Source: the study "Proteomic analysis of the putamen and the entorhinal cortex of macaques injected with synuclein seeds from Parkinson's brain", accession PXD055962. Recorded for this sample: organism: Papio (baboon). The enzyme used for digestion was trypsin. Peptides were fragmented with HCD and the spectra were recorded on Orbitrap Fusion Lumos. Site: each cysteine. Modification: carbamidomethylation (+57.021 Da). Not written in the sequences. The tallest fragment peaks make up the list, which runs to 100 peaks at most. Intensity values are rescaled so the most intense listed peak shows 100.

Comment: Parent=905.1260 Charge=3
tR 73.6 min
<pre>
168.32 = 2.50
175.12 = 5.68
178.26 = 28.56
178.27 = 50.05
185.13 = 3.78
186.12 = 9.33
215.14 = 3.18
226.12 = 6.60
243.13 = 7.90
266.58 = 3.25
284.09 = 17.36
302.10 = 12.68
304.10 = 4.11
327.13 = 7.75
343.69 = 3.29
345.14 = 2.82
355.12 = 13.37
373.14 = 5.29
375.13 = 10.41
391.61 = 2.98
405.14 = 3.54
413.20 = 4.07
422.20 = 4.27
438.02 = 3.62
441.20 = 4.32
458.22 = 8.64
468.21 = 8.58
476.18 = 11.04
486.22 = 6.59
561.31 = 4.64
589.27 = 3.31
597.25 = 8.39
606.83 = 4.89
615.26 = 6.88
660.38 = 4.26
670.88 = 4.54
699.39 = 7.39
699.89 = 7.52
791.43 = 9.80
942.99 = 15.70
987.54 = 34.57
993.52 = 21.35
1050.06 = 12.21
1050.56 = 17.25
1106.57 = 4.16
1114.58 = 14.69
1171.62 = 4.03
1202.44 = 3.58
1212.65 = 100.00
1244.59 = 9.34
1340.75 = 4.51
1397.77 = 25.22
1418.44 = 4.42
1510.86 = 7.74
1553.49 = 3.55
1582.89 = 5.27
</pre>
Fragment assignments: 1212.65 is y10+, 987.54 is y8+, 1397.77 is y12+, 993.52 is y17++, 284.09 is b3-H2O+, 1050.56 is y18++ iso1, 942.99 is y16++, 1114.58 is y19++, 355.12 is b4-H2O+, 302.10 is b3+, 1050.06 is y18++, 476.18 is int. TCE[Methyl]A, 375.13 is int. CE[Methyl]A, 186.12 is int. GK, 458.22 is a5+, 468.21 is b5-H2O+, 597.25 is b6-H2O+, 243.13 is int. LE, 1510.86 is y13+, 699.89 is y12++ iso1, 699.39 is y12++, 615.26 is b6+, 226.12 is int. PQ, 486.22 is b5+, 175.12 is y1+, 373.14 is b4+, 606.83 is y10++, 561.31 is y4+, 670.88 is y11++, 1340.75 is y11+, 660.38 is y5+, 304.10 is int. CE[Methyl], 185.13 is int. AL, 405.14 is int. TCE[Methyl], 215.14 is int. LT, 345.14 is a4+
Possible peptides:
* EGDALELTCE[Methyl]AIGKPQPVMVTWVR	85%
Modifications: methylation on E10
Calculated monoisotopic mass: 2712.3615 Da
Mass error: -2.0 ppm
Bonds covered: 14 of 23
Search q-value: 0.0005
Precursor neutral mass: 2712.356 Da
Order not shown by the fragments: E1-D3, C9-A11, P15-Q16, P17-M19, T21-V23